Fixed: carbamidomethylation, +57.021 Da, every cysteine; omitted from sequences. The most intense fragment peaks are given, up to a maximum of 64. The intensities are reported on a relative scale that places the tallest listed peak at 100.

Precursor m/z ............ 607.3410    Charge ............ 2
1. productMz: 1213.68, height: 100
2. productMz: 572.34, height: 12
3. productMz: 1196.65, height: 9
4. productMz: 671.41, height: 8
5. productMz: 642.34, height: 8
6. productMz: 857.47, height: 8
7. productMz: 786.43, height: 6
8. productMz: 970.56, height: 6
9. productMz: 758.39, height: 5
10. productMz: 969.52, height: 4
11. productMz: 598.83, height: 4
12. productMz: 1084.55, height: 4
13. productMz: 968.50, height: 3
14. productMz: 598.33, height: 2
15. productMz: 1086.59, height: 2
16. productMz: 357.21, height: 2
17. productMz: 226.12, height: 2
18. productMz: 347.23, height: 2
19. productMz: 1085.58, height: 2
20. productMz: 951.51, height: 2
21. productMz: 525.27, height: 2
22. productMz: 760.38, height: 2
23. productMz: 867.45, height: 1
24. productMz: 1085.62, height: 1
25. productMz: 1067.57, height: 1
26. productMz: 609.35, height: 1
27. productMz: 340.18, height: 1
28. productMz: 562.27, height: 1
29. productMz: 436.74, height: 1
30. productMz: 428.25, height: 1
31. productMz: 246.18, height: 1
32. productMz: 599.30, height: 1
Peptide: KDLADVPQTVK
Posterior probability: 99%
Lower-ranked matches: none close
Mods: none
Theoretical neutral mass: 1212.6714 Da
Source protein: Lon protease (lon, B8GX12)
Position in protein: 737-747
Protein's organism: Caulobacter vibrioides
Termini: one end was not made by the enzyme
Residues the ladder does not order: P7-Q8
Ions assigned: 226.12 b2-H2O; 246.18 y2; 340.18 b3-NH3; 347.23 y3; 357.21 b3; 428.25 b4; 525.27 b5-H2O; 572.34 y5; 598.33 prec-H2O²⁺; 598.83 prec-NH3²⁺; 642.34 b6; 671.41 y6; 786.43 y7; 857.47 y8; 867.45 b8; 968.50 b9; 970.56 y9; 1067.57 b10; 1085.58 y10; 1086.59 y10 isotope; 1213.68 prec

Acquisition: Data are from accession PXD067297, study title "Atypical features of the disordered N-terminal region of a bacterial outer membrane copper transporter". Sample: Caulobacter vibrioides NA1000. Conditions of this sample: strain: NA1000; medium: PYE. Enzymatic digestion was performed using trypsin. Instrument used: timsTOF Pro.